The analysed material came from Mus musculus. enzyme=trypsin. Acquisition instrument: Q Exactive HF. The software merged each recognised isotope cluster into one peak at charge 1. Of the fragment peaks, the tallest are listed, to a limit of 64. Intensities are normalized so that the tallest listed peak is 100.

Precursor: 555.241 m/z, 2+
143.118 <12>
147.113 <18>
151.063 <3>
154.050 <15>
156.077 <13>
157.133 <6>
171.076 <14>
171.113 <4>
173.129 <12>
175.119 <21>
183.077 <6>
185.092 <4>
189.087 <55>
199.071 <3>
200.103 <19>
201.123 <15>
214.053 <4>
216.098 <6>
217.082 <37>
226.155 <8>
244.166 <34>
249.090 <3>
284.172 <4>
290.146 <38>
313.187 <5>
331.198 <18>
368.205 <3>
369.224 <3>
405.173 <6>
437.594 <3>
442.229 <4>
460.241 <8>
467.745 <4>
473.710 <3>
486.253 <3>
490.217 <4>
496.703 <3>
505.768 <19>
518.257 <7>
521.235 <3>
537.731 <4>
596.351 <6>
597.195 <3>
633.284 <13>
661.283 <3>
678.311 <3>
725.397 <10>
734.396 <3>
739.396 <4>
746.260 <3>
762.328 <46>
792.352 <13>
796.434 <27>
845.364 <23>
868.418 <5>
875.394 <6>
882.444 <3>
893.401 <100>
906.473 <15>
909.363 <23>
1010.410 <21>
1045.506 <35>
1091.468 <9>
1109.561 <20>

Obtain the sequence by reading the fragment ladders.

Precursor neutral mass is 1108.467 Da (m/z 555.241, charge state 2+).

y ions read from the C-terminal end; the starting point is water plus a proton (19.018):
y1 147.113: +128.095 = K
y2 244.166: +97.053 = P
y3 331.198: +87.032 = S
y4 460.241: +129.043 = E
y? 678.311: +218.070 = a gap (could be A + M(+15.99), or M + S, in either order)
y? 792.352: +114.041 = N
y? 893.401: +101.049 = T
Last y -> MH+ (whole peptide): 216.07 = a gap (could be C + L/I, or D + T, or E + S, in either order)

The steps fix <gap 216.07>TN<gap 218.070>ESPK, where a mass stands for residues that they leave open.

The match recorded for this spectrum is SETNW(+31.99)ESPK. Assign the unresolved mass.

SE accounts for the 216.07 gap (calc. 216.075).
W(+31.99) accounts for the 218.070 gap (calc. 218.069).
Whole peptide: calculated 1108.467 Da, measured 1108.467.

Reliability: highly likely
Peak annotations: {"147.113": "y1+", "189.087": "a2+", "199.071": "b2-H2O+", "217.082": "b2+", "226.155": "y2-H2O+", "244.166": "y2+", "313.187": "y3-H2O+", "331.198": "y3+", "442.229": "y4-H2O+", "460.241": "y4+", "661.283": "y5-NH3+", "678.311": "y5+", "792.352": "y6+", "875.394": "y7-H2O+", "893.401": "y7+"}